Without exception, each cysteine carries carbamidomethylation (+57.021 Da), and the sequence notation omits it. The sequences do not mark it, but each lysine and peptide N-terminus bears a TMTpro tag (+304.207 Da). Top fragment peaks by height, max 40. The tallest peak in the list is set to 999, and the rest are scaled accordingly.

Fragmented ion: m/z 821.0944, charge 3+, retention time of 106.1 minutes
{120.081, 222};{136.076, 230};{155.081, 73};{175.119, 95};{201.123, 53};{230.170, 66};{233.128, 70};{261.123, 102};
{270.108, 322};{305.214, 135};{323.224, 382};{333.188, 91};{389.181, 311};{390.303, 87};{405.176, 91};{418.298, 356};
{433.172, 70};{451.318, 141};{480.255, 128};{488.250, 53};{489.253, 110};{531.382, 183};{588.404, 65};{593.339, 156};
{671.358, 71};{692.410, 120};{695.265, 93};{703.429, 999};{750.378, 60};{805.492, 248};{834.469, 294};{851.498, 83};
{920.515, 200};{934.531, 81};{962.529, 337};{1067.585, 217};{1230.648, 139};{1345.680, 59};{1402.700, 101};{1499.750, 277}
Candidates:
  ILGDMQPGDYFDLVLFGTR (99%)
Modifications: only the fixed ones; Formula: C107[13C]7H174N24[15N]2O32S; Theoretical neutral mass: 2460.2684 Da; Precursor mass error: -2.8 ppm; Share of listed intensity explained: 78%; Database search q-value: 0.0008; Protein match: Inter-alpha-trypsin inhibitor heavy chain H1 (ITIH1, P19827); Residues: 318-336; Species: Homo sapiens
Fragment matches: imm. F (120.081), imm. Y (136.076), int PG (155.081), y1 (175.119), int PGD (270.108), intact tag (305.214), y3 (333.188), a1 (390.303), b1 (418.298), int PGDY (433.172), y4 (480.255), b2 (531.382), b3 (588.404), y5 (593.339), y6 (692.410), int PGDYFD (695.265), b4 (703.429), y13^2 (750.378), y7 (805.492), b5 (834.469), y8 (920.515), a6 (934.531), b6 (962.529), y9 (1067.585), y10 (1230.648), y11 (1345.680), y12 (1402.700), y13 (1499.750)

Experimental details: Organism of origin: Homo sapiens. The digesting enzyme was trypsin. MS2 spectra: HCD, acquired on Orbitrap Exploris 480.